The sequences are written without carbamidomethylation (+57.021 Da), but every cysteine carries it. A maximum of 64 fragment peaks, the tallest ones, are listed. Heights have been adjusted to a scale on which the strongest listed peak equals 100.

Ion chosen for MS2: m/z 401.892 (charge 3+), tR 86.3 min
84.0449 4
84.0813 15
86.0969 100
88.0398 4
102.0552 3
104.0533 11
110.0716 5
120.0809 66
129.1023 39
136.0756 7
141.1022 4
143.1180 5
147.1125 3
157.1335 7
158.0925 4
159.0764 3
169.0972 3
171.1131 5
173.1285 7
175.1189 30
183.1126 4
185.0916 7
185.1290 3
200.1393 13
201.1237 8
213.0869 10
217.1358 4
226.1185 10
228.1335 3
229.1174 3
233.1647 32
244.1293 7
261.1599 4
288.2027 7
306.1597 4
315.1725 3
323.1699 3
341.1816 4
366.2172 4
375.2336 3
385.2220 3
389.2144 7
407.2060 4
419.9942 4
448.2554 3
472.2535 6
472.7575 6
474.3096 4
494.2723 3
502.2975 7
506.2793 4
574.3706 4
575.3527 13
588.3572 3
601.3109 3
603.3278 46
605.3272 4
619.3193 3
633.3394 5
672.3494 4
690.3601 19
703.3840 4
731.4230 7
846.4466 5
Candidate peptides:
#1 LFPDKPVTMR | 0.65
#2 IFPDKPVTMR | 0.35
Observed mass: 1202.654 Da
Matched peaks, assuming the first: 86.0969 = imm. L/I; 120.0809 = imm. F; 603.3278 = y5; 233.1647 = a2; 175.1189 = y1; 84.0813 = imm. K-NH3; 104.0533 = imm. M; 213.0869 = PD internal; 201.1237 = VT internal; 185.0916 = PD-CO internal; 244.1293 = DK internal; 173.1285 = VT-CO internal; 731.4230 = y6; 472.7575 = y8++ isotope; 472.2535 = y8++; 846.4466 = y7; 158.0925 = y1-NH3; 261.1599 = b2; 183.1126 = VT-H2O internal; 407.2060 = y3; 341.1816 = b6-NH3++; 88.0398 = imm. D; 306.1597 = y2; 366.2172 = y6++; 506.2793 = y4; 315.1725 = y8+++

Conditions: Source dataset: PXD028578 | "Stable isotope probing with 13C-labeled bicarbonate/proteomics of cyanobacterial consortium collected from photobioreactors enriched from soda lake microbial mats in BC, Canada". Conditions of this sample: organism: cyanobacterial consortium (Candidatus Phormidium alkaliphilum with heterotrophic bacteria); material: cell pellet; treatment: 13C-bicarbonate (2% 13C); setting: stirred photobioreactor, 16:8 h light:dark. The proteins underwent trypsin digestion. Spectra from Q Exactive, fragmentation method HCD.